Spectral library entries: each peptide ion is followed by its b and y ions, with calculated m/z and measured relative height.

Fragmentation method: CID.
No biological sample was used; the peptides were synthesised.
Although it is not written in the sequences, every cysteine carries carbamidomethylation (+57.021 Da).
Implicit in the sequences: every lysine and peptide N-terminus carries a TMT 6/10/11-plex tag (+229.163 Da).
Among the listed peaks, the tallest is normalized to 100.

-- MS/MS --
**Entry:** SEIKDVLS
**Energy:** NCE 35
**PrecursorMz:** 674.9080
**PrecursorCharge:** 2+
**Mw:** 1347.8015
m/z;RelativeIntensity;ion
317.202;2;b_1+
446.245;5;b_2+
458.797;4;b_4++
516.310;100;b_5++
559.329;2;b_3+
565.845;48;b_6++
622.387;59;b_7++
790.487;3;y_5+
903.571;4;y_6+
1032.614;2;y_7+

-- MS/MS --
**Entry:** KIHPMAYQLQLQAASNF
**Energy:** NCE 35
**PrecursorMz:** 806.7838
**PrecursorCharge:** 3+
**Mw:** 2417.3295
m/z;RelativeIntensity;ion
280.129;4;y_2+
367.161;6;y_3+
419.289;8;b_3++
438.198;4;y_4+
509.235;6;y_5+
533.336;4;b_5++
568.854;4;b_6++
637.294;48;y_6+
650.386;8;b_7++
700.512;4;b_2+
714.415;54;b_8++
750.378;6;y_7+
770.957;36;b_9++
834.987;90;b_10++
837.571;4;b_3+
878.437;4;y_8+
891.529;82;b_11++
955.558;100;b_12++
991.521;76;y_9+
1026.595;82;b_14++
1070.111;30;b_15++

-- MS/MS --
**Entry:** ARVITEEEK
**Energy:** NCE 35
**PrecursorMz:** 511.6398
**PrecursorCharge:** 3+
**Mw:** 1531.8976
m/z;RelativeIntensity;ion
188.642;2;y_1++
229.158;14;b_2++
253.163;5;y_2++
278.692;4;b_3++
301.207;7;b_1+
317.684;1;y_3++
335.234;6;b_4++
376.276;61;y_1+
382.205;3;y_4++
385.758;12;b_5++
432.729;100;y_5++
450.279;55;b_6++
457.308;20;b_2+
489.271;32;y_6++
505.318;43;y_2+
514.801;6;b_7++
538.805;3;y_7++
556.377;3;b_3+
579.322;21;b_8++
616.856;14;y_8++
634.361;58;y_3+
669.461;7;b_4+
763.404;19;y_4+
770.509;4;b_5+
864.451;29;y_5+
899.551;5;b_6+
977.535;4;y_6+
1028.594;4;b_7+
1076.604;2;y_7+
1157.636;4;b_8+

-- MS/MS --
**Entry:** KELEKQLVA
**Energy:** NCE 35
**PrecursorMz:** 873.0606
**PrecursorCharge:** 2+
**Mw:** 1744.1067
m/z;RelativeIntensity;ion
587.428;5;b_1+
658.431;9;b_5++
716.471;6;b_2+
722.461;55;b_6++
779.003;100;b_7++
787.524;11;y_5+
828.537;62;b_8++
829.555;40;b_3+
916.567;2;y_6+
958.597;11;b_4+
1029.651;5;y_7+
1158.693;5;y_8+

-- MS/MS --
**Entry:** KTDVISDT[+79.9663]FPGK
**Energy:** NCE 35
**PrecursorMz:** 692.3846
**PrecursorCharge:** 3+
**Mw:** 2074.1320
m/z;RelativeIntensity;ion
265.679;5;y_3++
294.218;1;b_1++
339.213;2;y_4++
344.742;5;b_2++
376.276;23;y_1+
402.255;55;b_3++
429.720;2;y_5++
433.297;10;y_2+
451.789;14;b_4++
487.233;1;y_6++
508.331;29;b_5++
530.350;100;y_3+
551.847;12;b_6++
587.428;7;b_1+
609.361;85;b_7++
636.826;6;y_9++
677.418;63;y_4+
699.868;2;b_8++
744.863;2;y_11++
773.402;8;b_9++
803.503;4;b_3+
821.928;3;b_10++
850.439;3;b_11++
858.432;8;y_5+
902.571;6;b_4+
973.459;2;y_6+
1015.655;6;b_5+
1060.491;4;y_7+
1102.687;1;b_6+
1173.575;1;y_8+
1217.714;1;b_7+
1272.644;5;y_9+

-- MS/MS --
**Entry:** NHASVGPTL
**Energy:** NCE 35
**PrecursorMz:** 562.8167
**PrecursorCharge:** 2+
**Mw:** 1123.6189
m/z;RelativeIntensity;ion
233.150;4;y_2+
320.174;4;b_4++
330.202;31;y_3+
344.213;3;b_1+
369.708;24;b_5++
387.224;38;y_4+
398.219;27;b_6++
446.746;16;b_7++
481.272;13;b_2+
486.292;20;y_5+
497.269;100;b_8++
552.309;23;b_3+
573.324;6;y_6+
639.341;40;b_4+
644.361;5;y_7+
738.410;97;b_5+
781.420;1;y_8+
795.431;66;b_6+

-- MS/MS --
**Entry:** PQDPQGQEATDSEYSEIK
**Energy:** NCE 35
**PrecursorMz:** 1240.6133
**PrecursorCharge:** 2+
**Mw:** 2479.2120
m/z;RelativeIntensity;ion
376.276;5;y_1+
455.282;6;b_2+
489.360;8;y_2+
570.308;100;b_3+
618.402;3;y_3+
705.434;6;y_4+
795.420;7;b_5+
852.441;2;b_6+
868.498;11;y_5+
955.963;1;y_15++
980.500;8;b_7+
997.540;3;y_6+
1084.572;53;y_7+
1109.542;12;b_8+
1180.580;7;b_9+
1199.599;7;y_8+
1281.627;4;b_10+
1300.647;7;y_9+
1371.684;11;y_10+
1396.654;33;b_11+
1483.686;2;b_12+
1500.727;7;y_11+
1612.729;7;b_13+
1685.807;7;y_13+
1775.792;4;b_14+
1862.824;2;b_15+
1910.918;74;y_15+
1991.867;6;b_16+

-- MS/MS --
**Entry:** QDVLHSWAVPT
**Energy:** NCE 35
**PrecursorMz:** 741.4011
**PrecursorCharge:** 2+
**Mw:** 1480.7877
m/z;RelativeIntensity;ion
217.118;2;y_2+
411.737;2;b_5++
455.253;4;b_6++
473.256;2;b_2+
548.293;8;b_7++
583.811;67;b_8++
633.346;100;b_9++
681.872;4;b_10++
685.408;2;b_4+
822.467;3;b_5+
909.499;1;b_6+
1166.616;2;b_8+
1265.684;13;b_9+

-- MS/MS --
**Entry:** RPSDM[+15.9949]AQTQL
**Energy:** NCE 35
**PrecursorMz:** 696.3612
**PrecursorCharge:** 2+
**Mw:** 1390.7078
m/z;RelativeIntensity;ion
260.160;4;y_2+
361.208;10;y_3+
386.271;31;b_1+
416.713;2;b_5++
452.231;3;b_6++
483.324;1;b_2+
489.267;3;y_4+
516.261;24;b_7++
560.304;2;y_5+
566.785;19;b_8++
570.356;3;b_3+
630.814;94;b_9++
685.383;100;b_4+
707.339;11;y_6+
822.366;2;y_7+
832.418;6;b_5+
903.456;7;b_6+
1006.451;25;y_9+
1031.514;20;b_7+
1132.562;12;b_8+

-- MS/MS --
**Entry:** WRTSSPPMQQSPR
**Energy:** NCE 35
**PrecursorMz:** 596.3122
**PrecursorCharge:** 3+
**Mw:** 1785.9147
m/z;RelativeIntensity;ion
175.119;5;y_1+
272.172;7;y_2+
286.679;12;b_2++
337.203;5;b_3++
359.204;9;y_3+
373.684;3;y_6++
380.719;7;b_4++
416.250;8;b_1+
422.211;16;y_7++
424.235;30;b_5++
470.737;93;y_8++
472.761;16;b_6++
487.262;16;y_4+
514.253;5;y_9++
521.288;28;b_7++
557.769;15;y_10++
572.351;26;b_2+
586.808;100;b_8++
608.293;3;y_11++
615.321;20;y_5+
650.837;41;b_9++
673.398;4;b_3+
686.344;7;y_12++
714.866;55;b_10++
746.361;18;y_6+
758.382;70;b_11++
760.430;4;b_4+
806.909;30;b_12++
843.414;55;y_7+
847.462;11;b_5+
940.467;51;y_8+
1027.499;5;y_9+
1114.531;5;y_10+
1172.608;3;b_8+
1215.579;3;y_11+